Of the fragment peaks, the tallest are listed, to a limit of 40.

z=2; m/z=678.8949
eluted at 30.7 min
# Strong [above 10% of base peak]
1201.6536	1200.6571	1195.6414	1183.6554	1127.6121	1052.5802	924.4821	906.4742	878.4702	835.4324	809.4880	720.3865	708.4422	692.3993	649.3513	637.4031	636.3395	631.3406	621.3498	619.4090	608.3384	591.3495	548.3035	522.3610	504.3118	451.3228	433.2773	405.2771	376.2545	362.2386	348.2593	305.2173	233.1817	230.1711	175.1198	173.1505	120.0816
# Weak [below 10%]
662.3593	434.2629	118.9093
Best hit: [TMTpro]-GADTAWK[TMTpro]
Chance of being right: 0.99
Mods: a TMTpro tag on the N-terminus and a TMTpro tag on K7; Intensity explained: 49%; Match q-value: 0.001; Protein's organism: Mus musculus; Residues the ladder does not order: none
Peak identities:
intact tag: 305.2173
b1: 362.2386
a2: 405.2771
b2: 433.2773
y1: 451.3228
b3: 548.3035
b4-H2O: 631.3406
y2: 637.4031
b4: 649.3513
a5: 692.3993
y3: 708.4422
b5: 720.3865
y4: 809.4880
a6: 878.4702
b6: 906.4742

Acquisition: The sample was obtained from Mus musculus. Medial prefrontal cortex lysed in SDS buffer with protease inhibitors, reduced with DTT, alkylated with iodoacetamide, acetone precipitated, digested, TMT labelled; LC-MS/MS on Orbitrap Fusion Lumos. Sample conditions: material: medial prefrontal cortex. enzyme=trypsin. The experiment used Orbitrap Fusion Lumos as its mass spectrometer.